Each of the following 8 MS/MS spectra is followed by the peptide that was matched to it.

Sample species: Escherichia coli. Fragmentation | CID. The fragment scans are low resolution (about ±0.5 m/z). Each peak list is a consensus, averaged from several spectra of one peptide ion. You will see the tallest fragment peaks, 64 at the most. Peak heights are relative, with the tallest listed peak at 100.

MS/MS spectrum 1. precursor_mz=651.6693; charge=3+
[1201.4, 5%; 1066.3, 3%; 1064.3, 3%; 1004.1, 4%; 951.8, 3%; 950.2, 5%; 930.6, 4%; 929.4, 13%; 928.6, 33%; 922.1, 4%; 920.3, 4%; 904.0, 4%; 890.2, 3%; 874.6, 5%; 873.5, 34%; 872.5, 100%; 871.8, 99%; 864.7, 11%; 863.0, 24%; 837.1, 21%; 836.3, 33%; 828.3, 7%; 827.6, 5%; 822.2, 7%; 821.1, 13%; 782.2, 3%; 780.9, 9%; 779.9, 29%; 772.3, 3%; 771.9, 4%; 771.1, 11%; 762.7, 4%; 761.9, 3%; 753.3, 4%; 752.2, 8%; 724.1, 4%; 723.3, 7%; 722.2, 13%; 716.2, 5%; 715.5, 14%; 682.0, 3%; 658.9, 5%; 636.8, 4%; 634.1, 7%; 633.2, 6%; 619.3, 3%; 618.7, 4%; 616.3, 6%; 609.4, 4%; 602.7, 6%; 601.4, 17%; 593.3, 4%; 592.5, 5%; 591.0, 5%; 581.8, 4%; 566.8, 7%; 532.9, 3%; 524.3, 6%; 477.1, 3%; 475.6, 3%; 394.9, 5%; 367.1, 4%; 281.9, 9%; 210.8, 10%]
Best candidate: PLAIELDHDKVMNMQAK, probability 0.99
Bonds covered: 11 of 16; From protein: Large ribosomal subunit protein bL25 (rplY, P68919)
Annotation:
871.8  y15^2+
836.3  y14^2+
928.6  y16^2+
779.9  y13^2+
863.0  y15-H2O^2+
601.4  y10^2+
715.5  y12^2+
722.2  y6
821.1  y7
771.1  y13-NH3^2+ or y13-H2O^2+
210.8  b2
281.9  b3
752.2  b7
723.3  y6 iso1
822.2  y7 iso1
566.8  b10^2+
616.3  b11^2+
591.0  y5
1201.4  y10
753.3  b7 iso1
477.1  y4
1064.3  y9

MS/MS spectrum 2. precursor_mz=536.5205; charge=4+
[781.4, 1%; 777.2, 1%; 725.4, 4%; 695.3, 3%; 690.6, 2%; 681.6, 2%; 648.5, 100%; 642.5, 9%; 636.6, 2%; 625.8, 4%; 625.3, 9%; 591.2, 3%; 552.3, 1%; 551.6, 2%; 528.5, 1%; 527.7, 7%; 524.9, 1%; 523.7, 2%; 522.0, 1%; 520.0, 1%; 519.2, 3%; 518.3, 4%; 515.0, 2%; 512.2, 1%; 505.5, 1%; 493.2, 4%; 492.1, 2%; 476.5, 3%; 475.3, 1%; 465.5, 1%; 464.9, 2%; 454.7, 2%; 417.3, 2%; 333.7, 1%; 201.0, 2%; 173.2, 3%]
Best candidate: TVATHALSIFGDHSDVM(ox)AVR, probability 0.99
Bonds covered: 4 of 19; From protein: Probable pyruvate-flavodoxin oxidoreductase (ydbK, P52647)
Annotation:
648.5  y18^3+
625.3  y11^2+
642.5  y18-H2O^3+
725.4  y13^2+
591.2  y5

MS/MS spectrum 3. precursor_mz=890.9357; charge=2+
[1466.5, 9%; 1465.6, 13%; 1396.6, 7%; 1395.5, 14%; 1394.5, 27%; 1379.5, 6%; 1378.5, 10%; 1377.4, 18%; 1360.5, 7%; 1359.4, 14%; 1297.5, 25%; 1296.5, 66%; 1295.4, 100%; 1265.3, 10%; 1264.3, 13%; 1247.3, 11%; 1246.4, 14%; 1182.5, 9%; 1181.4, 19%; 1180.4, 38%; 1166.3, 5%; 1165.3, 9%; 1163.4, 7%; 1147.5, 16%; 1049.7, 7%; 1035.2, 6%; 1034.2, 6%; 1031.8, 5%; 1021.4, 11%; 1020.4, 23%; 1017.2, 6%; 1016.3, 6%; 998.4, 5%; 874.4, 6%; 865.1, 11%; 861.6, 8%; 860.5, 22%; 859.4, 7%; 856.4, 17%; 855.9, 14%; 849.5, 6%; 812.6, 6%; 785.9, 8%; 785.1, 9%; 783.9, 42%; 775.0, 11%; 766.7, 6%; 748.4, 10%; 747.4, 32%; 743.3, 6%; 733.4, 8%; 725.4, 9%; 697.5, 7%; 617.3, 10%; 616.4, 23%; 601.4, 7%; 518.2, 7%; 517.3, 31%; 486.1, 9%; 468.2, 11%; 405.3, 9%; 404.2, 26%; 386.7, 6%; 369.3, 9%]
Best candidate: TLTAVDC(cam)C(cam)LMVIDAAK, probability 0.99
Bonds covered: 11 of 15; From protein: Peptide chain release factor RF3 (prfC, P0A7I4)
Annotation:
1295.4  y11
1296.5  y11 iso1
783.9  y14^2+
1180.4  y10
747.4  y7
517.3  y5
1394.5  y12
404.2  y4
1020.4  y9
616.4  y6
860.5  y8
1181.4  y10 iso1
1377.4  b12 or y12-NH3
1147.5  b10-H2O
1395.5  y12 iso1
1246.4  b11-H2O
1465.6  y13
1264.3  b11
468.2  b5-H2O
1247.3  b11-H2O iso1
775.0  y14-H2O^2+
1021.4  y9 iso1
748.4  y7 iso1
1265.3  b11 iso1
617.3  y6 iso1
486.1  b5
369.3  b4-H2O
1466.5  y13 iso1
1165.3  b10
405.3  y4 iso1
861.6  y8 iso1
518.2  y5 iso1
601.4  b6
1163.4  y10-NH3
1034.2  b9
743.3  b7-H2O
1016.3  b9-H2O
1166.3  b10 iso1

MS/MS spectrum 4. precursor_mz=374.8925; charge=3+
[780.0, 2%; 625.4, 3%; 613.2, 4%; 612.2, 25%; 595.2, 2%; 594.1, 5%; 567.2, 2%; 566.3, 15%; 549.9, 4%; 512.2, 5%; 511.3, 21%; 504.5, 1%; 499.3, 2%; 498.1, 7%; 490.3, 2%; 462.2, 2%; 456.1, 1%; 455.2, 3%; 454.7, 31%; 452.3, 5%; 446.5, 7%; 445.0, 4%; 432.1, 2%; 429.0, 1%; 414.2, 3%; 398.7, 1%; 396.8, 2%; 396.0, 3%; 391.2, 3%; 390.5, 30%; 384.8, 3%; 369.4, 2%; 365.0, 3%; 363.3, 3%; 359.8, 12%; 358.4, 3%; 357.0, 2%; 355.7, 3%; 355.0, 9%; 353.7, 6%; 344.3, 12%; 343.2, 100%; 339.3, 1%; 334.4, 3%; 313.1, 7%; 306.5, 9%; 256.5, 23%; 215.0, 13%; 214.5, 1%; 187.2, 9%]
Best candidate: TIVALNPAPAR, probability 0.99
Bonds covered: 5 of 10; From protein: Ribokinase (rbsK, P0A9J6)
Annotation:
343.2  y3
454.7  y9^2+
390.5  b8^2+
612.2  b6
256.5  y5^2+
511.3  y10^2+ or y5
215.0  b2
306.5  b6^2+
187.2  a2
355.0  b7^2+
498.1  b5
313.1  y6^2+
613.2  b6 iso1
625.4  y6
414.2  y4
499.3  b5 iso1

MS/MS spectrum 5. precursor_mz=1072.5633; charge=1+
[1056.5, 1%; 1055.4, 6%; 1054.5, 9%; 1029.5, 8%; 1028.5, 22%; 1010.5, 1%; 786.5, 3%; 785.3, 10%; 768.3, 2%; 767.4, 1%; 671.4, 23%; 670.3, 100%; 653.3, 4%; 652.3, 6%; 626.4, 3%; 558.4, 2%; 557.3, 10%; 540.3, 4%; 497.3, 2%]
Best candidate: TGEDIPITAR, probability 0.90
Bonds covered: 3 of 9; From protein: Integration host factor subunit alpha (ihfA, P0A6X7)
Annotation:
670.3  y6
671.4  y6 iso1
785.3  y7
557.3  y5
1054.5  parent-H2O
558.4  y5 iso1

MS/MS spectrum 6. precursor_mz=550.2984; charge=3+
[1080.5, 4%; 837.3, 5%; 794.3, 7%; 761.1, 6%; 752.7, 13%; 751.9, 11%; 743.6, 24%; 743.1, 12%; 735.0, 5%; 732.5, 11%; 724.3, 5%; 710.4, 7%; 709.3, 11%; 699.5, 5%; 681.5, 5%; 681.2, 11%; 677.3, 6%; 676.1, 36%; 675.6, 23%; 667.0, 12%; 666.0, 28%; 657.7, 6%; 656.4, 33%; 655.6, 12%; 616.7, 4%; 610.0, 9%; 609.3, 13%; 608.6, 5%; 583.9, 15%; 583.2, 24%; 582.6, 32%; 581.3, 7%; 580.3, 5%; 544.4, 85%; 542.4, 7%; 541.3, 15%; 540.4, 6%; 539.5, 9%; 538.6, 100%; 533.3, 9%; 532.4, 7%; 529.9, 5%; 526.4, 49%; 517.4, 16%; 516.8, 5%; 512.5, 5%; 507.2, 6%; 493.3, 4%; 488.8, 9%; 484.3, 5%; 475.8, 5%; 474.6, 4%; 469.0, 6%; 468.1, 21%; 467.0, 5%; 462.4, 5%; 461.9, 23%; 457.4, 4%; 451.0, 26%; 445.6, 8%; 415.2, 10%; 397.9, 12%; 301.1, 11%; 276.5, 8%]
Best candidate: QGIWIEKLEHNPGK, probability 0.99
Bonds covered: 10 of 13; From protein: Fumarate hydratase class I, aerobic (fumA, P0AC33)
Annotation:
544.4  parent-H2O^3+
526.4  y9^2+
676.1  y11^2+
582.6  y10^2+
666.0  b11-H2O^2+
461.9  y8^2+
517.4  y9-H2O^2+
743.1  b13-H2O^2+
397.9  y7^2+
709.3  b6-H2O
732.5  y12^2+
301.1  y3
681.2  y6
751.9  b13^2+ or y13-H2O^2+
415.2  y4
488.8  y12^3+
581.3  b5-NH3
794.3  y7
761.1  y13^2+
580.3  b5-H2O

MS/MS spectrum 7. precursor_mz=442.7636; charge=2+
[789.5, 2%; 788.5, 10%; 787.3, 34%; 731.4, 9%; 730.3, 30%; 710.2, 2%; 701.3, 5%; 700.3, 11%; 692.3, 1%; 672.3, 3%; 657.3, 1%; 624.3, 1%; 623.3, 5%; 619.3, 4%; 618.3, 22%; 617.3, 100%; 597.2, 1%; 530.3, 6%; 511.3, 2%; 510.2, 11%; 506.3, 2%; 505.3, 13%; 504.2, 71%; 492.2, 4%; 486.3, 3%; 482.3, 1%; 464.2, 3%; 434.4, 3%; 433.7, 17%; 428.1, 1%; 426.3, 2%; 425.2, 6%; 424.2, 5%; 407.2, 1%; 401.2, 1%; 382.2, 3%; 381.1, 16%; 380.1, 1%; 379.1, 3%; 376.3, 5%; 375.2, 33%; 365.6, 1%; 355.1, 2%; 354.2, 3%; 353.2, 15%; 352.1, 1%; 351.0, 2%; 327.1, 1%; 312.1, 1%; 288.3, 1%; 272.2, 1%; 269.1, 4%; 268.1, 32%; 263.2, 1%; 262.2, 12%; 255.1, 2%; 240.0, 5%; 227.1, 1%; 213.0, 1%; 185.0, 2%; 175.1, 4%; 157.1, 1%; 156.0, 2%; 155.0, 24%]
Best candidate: PGILELSR, probability 0.99
Bonds covered: 7 of 7; From protein: Succinate dehydrogenase flavoprotein subunit (sdhA, P0AC41)
Annotation:
617.3  y5
504.2  y4
787.3  y7
375.2  y3
268.1  b3
730.3  y6
155.0  b2
618.3  y5 iso1
433.7  parent-H2O^2+
381.1  b4
353.2  a4
505.3  y4 iso1
262.2  y2
510.2  b5
731.4  y6 iso1
240.0  a3
376.3  y3 iso1
623.3  b6
175.1  y1
492.2  b5-H2O
486.3  y4-H2O
382.2  b4 iso1
511.3  b5 iso1
710.2  b7
624.3  b6 iso1

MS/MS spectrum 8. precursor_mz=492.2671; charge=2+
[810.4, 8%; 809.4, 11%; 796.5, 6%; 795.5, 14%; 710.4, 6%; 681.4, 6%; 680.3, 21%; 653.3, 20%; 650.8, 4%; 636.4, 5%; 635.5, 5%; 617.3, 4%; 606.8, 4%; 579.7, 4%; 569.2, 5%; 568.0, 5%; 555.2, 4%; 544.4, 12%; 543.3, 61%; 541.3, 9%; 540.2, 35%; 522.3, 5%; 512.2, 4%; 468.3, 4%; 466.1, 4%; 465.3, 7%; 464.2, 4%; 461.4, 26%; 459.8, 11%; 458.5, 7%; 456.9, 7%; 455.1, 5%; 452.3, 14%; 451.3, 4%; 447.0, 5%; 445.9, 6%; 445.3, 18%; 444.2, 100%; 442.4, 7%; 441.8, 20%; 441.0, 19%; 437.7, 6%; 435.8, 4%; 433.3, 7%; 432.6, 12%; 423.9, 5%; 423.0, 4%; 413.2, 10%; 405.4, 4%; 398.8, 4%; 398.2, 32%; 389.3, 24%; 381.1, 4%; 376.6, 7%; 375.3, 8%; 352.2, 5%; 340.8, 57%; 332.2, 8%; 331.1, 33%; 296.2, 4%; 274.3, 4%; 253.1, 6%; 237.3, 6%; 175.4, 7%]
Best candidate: TSDHVLGVR, probability 0.99
Bonds covered: 8 of 8; From protein: D-2-hydroxyglutarate dehydrogenase (ydiJ, P77748)
Annotation:
444.2  y4
543.3  y5
340.8  y6^2+
540.2  b5
331.1  y3
398.2  y7^2+
389.3  y7-H2O^2+
680.3  y6
441.8  y8^2+
653.3  b6
441.0  b4
445.3  y4 iso1
795.5  y7
544.4  y5 iso1
809.4  b8
541.3  b5 iso1
710.4  b7
681.4  y6 iso1
796.5  y7 iso1
512.2  a5